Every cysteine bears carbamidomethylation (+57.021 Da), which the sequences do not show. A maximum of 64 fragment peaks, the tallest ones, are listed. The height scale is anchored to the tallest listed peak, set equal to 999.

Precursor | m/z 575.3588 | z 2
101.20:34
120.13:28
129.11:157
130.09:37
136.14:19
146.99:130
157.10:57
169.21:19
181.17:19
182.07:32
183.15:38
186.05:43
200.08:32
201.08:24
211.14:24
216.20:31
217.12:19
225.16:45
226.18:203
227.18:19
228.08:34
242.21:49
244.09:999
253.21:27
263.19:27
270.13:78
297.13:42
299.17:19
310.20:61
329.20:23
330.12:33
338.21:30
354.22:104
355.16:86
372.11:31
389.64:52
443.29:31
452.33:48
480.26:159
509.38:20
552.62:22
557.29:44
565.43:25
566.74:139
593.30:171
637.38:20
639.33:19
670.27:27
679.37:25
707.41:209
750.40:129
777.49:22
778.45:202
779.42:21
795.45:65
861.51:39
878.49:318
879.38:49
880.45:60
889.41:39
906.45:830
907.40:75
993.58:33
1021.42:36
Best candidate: RIPILNAQPK
Conf.: 0.99
PTMs: none; Explained intensity: 75%; Cleavages seen: 8 of 9; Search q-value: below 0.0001; Protein match: Uncharacterized protein (SPN3US_0055, G5DEE8); Protein positions: 173-182; Species: Salmonella phage
Explained peaks: 146.99 (y1), 244.09 (y2), 372.11 (y3), 443.29 (y4), 557.29 (y5), 670.27 (y6), 880.45 (y8), 993.58 (y9), 270.13 (b2), 480.26 (b4), 593.30 (b5), 707.41 (b6), 778.45 (b7), 906.45 (b8), 226.18 (y2-18), 253.21 (b2-17), 889.41 (b8-17), 242.21 (a2), 452.33 (a4), 679.37 (a6), 750.40 (a7), 878.49 (a8), 129.11 (a1 or y1-18), 354.22 (y3-18 or b6(2+)), 779.42 (b7 isotope), 907.40 (b8 isotope)

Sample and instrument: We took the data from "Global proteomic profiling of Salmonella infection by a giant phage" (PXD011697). Derived from Salmonella phage SPN3US. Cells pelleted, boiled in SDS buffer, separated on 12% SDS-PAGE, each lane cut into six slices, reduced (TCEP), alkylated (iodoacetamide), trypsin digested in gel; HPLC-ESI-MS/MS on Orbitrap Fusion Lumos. Conditions of this sample: material: cells; medium: M9CA medium with glucose. Digestion: trypsin. Note that the instrument was Orbitrap Fusion Lumos. MS2 resolution: low (0.5 m/z tolerance).